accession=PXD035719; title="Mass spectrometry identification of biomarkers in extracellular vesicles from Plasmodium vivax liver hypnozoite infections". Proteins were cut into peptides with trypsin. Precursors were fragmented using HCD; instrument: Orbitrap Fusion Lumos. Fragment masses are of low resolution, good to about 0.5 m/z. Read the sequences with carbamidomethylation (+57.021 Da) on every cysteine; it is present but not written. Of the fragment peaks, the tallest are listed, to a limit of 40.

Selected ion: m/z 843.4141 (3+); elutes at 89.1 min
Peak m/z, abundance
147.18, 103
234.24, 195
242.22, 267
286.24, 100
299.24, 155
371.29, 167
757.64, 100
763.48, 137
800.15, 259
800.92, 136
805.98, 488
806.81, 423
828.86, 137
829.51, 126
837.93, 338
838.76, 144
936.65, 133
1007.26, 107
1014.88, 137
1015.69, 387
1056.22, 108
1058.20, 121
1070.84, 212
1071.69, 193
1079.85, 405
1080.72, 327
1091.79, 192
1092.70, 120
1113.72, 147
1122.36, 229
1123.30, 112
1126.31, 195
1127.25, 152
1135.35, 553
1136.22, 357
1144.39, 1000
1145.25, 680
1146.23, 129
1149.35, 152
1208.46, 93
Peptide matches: none found